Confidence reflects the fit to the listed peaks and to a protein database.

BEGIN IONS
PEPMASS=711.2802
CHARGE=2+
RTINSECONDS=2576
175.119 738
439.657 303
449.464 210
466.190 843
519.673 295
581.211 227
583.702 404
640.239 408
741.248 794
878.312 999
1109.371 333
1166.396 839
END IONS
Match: AALGAC[+57.0215]HC[+57.0215]DMC[+57.0215]R (prob. 99%)
Modifications: carbamidomethylation on C6, carbamidomethylation on C8 and carbamidomethylation on C11; Elemental formula: C53H88N20O18S4; Mass error: -0.7 ppm; Cleavages seen: 9 of 11; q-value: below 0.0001; Species: Ruegeria pomeroyi; Precursor neutral mass: 1420.546 Da
Matched peaks:
175.12	y1
439.66	y6++
466.19	y3
519.67	y7++
581.21	y4
583.70	y9++
640.24	y10++
741.25	y5
878.31	y6
1109.37	y8
1166.40	y9

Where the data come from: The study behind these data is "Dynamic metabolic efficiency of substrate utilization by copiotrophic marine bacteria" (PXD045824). Organisms in this study: Alteromonas macleodii and Ruegeria pomeroyi DSS-3. Experimental condition: strain: DSS-3; material: cells; medium: acetate. Protein cleavage by trypsin. The spectra were recorded on Orbitrap Fusion.